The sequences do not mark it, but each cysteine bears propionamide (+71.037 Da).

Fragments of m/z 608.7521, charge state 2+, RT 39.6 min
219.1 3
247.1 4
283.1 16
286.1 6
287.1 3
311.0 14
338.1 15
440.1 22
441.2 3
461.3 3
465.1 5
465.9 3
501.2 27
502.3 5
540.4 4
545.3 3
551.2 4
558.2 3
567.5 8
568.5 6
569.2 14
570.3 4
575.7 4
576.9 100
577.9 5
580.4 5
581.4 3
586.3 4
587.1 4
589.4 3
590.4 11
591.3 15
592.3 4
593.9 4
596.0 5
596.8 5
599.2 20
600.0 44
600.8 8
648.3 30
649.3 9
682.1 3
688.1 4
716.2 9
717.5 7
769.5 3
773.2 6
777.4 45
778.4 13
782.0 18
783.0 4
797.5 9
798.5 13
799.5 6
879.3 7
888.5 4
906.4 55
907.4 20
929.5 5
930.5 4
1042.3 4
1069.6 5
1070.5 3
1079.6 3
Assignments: a2 = 283.1 | b2 = 311.0 | y2 = 338.1 | b3 = 440.1 | b3 M+1 = 441.2 | y3 = 501.2 | y3 M+1 = 502.3 | b4-H2O = 551.2 | b4 = 569.2 | b4 M+1 = 570.3 | precursor-H2O++ = 600.0 | y4 = 648.3 | y4 M+1 = 649.3 | b5 = 716.2 | y5 = 777.4 | y5 M+1 = 778.4 | b6 = 879.3 | y6-H2O = 888.5 | y6 = 906.4 | y6 M+1 = 907.4 | b7 = 1042.3 | y7 = 1069.6 | y7 M+1 = 1070.5
Putative peptide: M[+15.9949]YEEFYYR
Probability: 99%
Mods: oxidation on M1 | Formula: C57H73N11O17S | Mass error: -0.8 ppm | Backbone bonds with an ion: 7 of 7 | Precursor neutral mass: 1215.490 Da | Residues whose order the peaks leave open: none

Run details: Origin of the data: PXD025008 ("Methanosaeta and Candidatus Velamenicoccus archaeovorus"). Sample details: run type: fraction series; organism: Methanosaeta and Candidatus Velamenicoccus archaeovorus (enrichment culture); material: cells; medium: methanogenic medium with limonene as carbon source; fraction: gel slice 02. The protease here was trypsin. The spectra come from LTQ Orbitrap Velos, and fragmentation was by CID. Fragment tolerance: 0.5 m/z.